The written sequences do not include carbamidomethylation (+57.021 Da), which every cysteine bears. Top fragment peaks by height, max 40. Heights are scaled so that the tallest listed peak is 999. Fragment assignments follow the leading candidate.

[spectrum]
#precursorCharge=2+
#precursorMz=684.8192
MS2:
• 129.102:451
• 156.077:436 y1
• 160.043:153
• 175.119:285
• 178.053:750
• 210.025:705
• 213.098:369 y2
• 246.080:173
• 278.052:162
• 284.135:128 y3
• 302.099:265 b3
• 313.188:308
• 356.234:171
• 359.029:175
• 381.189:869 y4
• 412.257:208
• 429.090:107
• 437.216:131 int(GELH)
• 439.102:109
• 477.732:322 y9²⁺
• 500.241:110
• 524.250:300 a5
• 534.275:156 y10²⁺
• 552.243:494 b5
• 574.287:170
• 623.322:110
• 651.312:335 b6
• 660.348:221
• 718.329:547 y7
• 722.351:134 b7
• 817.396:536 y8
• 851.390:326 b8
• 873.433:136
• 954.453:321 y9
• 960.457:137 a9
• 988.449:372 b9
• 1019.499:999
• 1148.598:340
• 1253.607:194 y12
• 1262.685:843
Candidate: DGELHVAEHPAGH
Reliability: near certain
Modified residues: none | Elemental formula: C58H85N19O20 | Monoisotopic mass: 1367.6218 Da | Share of listed intensity explained: 49% | Source protein: Pumilio homolog 3 (Pum3, Q8BKS9) | Residues: 542-554 | Organism: Mus musculus

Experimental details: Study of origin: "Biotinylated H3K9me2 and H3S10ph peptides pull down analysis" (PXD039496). Sample species: Mus musculus. Conditions of this sample: strain: EGFP-SSC cell line; material: spermatogonial stem cell lysate; treatment: H3K9me2 peptide bait; time: 48 h differentiation co-culture; extract: biotin-streptavidin peptide pull-down, on-bead digest. Protein digestion was performed with trypsin. MS/MS acquired on Orbitrap Fusion Lumos. Fragment m/z values are singly charged equivalents where a charge could be assigned, and as recorded otherwise.